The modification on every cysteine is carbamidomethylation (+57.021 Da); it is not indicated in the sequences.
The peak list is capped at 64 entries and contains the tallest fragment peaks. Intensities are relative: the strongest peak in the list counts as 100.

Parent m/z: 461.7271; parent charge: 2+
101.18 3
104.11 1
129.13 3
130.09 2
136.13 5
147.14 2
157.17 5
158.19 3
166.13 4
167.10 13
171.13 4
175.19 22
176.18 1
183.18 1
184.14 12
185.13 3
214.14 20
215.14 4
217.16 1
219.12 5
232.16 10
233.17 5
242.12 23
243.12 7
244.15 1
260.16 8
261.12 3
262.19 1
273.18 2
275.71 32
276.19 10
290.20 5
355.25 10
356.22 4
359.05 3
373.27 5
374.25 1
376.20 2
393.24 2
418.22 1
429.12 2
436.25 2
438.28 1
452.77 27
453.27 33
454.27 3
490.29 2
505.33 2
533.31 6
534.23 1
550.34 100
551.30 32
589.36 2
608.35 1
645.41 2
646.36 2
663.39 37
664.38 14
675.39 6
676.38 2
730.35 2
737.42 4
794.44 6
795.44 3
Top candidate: QMLPYDR
Confidence: 99%
Calculated mass: 921.4378 Da
Precursor error: +2.0 ppm
Intensity explained: 66%
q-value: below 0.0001
Source protein: Large ribosomal subunit protein uL13 (rpl13, A9A5C3)
Taxon: Nitrosopumilus maritimus
Observed mass: 921.440 Da
Residues the ladder does not order: P4-Y5
Peak identities:
y4	550.34
y5	663.39
y4 M+1	551.30
y4^2+	275.71
prec-H2O^2+	452.77
b2-H2O	242.12
y1	175.19
y5 M+1	664.38
b3-H2O	355.25
a2	232.16
b2	260.16
y4-NH3	533.31
y6	794.44
y2	290.20
b3	373.27
Imm-Y	136.13
y1-H2O	157.17
y6 M+1	795.44
a1	101.18
y2-NH3	273.18
b3 M+1	374.25
y4-NH3 M+1	534.23

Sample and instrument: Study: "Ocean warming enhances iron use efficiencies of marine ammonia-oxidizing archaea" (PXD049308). The sample material stems from Nitrosopumilus maritimus SCM1. The sample: strain: SCM1; material: whole cells; medium: trace metal clean medium with 1 mM ammonia. Digest: trypsin. Data were collected on Orbitrap Fusion. Low-resolution MS/MS; allow 0.5 m/z on fragment masses.